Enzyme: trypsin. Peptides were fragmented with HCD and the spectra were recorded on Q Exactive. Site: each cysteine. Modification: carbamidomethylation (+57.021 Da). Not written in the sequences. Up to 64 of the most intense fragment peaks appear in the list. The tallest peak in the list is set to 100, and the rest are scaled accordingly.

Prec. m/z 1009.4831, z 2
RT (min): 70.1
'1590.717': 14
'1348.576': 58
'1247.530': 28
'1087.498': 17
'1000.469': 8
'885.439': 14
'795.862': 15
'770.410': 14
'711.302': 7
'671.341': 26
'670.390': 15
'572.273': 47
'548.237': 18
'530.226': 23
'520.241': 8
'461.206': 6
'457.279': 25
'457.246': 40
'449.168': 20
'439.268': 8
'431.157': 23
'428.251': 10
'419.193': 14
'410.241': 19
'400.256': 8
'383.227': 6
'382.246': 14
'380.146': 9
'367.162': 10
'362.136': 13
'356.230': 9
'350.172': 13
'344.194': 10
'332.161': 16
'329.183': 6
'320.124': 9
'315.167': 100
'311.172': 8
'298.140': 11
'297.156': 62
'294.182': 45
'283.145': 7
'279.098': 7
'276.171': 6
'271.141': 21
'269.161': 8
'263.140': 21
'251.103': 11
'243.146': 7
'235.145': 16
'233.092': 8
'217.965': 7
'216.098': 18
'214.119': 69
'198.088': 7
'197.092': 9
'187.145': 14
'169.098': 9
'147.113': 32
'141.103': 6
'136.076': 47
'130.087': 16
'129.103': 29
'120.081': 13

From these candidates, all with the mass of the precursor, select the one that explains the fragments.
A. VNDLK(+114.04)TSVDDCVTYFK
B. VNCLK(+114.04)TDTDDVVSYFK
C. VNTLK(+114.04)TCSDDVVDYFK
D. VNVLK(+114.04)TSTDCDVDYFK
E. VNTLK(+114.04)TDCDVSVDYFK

C
Matched b and y ions by option: 4 for A, 4 for B, 17 for C, 6 for D and 13 for E.

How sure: secure
Annotation: 315.167: b3, 214.119: b2, 297.156: b3-H2O, 1348.576: y11, 572.273: y4, 136.076: Y immonium, 294.182: y2, 457.246: y3, 147.113: y1, 129.103: y1-H2O, 1247.530: y10, 671.341: y5, 457.279: int(TLK(+114.04)), 410.241: b4-H2O, 216.098: int(NT), 1087.498: y9, 130.087: y1-NH3, 795.862: y12²⁺, 670.390: b5, 1590.717: y12, 770.410: y6, 885.439: y7, 120.081: F immonium, 298.140: b3-NH3, 251.103: int(DY-CO), 344.194: int(K(+114.04)T), 428.251: b4, 356.230: int(LK(+114.04)), 197.092: b2-NH3, 400.256: a4, 311.172: int(NTL-H2O), 1000.469: y8, 439.268: int(TLK(+114.04)-H2O), 279.098: int(DY), 198.088: int(NT-H2O), 329.183: int(NTL), 276.171: y2-H2O